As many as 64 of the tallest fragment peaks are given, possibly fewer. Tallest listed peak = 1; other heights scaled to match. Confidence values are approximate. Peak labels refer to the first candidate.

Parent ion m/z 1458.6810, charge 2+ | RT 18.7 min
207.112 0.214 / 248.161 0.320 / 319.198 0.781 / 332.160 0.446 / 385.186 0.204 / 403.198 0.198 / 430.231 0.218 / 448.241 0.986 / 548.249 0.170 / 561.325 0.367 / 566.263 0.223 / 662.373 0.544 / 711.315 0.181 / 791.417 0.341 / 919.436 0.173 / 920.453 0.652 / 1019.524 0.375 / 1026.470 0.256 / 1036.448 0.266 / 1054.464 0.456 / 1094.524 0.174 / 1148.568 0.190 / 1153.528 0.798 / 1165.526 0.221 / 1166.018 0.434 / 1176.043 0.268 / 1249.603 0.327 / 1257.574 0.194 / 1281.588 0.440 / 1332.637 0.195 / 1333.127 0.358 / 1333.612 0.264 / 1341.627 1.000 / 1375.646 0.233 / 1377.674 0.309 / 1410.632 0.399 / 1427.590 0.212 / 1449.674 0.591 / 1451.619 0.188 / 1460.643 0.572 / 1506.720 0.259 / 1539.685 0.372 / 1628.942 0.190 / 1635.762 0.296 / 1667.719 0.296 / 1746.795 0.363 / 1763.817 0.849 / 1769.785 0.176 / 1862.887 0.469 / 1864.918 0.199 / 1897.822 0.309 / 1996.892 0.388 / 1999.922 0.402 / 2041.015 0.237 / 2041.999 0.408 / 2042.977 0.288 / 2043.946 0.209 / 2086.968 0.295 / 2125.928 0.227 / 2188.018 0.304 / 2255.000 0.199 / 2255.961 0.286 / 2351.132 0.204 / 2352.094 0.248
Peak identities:
248.161 y2
319.198 y3
448.241 y4
561.325 y5
662.373 y6
791.417 y7
920.453 y8
1019.524 y9
1148.568 y10
1249.603 y11
1377.674 y12
1506.720 y13
1635.762 y14
1763.817 y15
1862.887 y16
1999.922 y17
2086.968 y18
2188.018 y19
1094.524 y19++
1176.043 y20++
1257.574 y21++
1341.627 y23++
332.160 b3
403.198 b4
566.263 b5
1054.464 b9
1153.528 b10
1281.588 b11
1410.632 b12
1539.685 b13
1667.719 b14
1897.822 b16
1996.892 b17
2125.928 b18
2255.000 b19
430.231 y4-H2O
1746.795 y15-NH3
1332.637 y23-H2O++
1333.127 y23-NH3++
385.186 b4-H2O
548.249 b5-H2O
711.315 b6-H2O
1036.448 b9-H2O
207.112 a2
1026.470 a9
1449.674 prec-H2O++
Peptide: SFPAYYTSHVQEEQTEVEETIEATK (prob. 99%)
Modifications: none | Formula: C128H190N30O48 | Monoisotopic mass: 2915.3349 Da | Share of listed intensity explained: 79% | Bonds covered: 22 of 24 | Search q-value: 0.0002 | Taxon: Mus musculus | Order not fixed by the main ion series: S1-F2, T24-K25

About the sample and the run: The biological material was derived from Mus musculus. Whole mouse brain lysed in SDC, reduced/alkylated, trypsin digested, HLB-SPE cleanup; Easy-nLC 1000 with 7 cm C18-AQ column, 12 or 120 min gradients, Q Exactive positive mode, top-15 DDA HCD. Sample conditions: material: brain tryptic digest; dose: 500 ng peptide injected. Digested with trypsin. For these measurements the instrument was Q Exactive and fragmentation was done by HCD.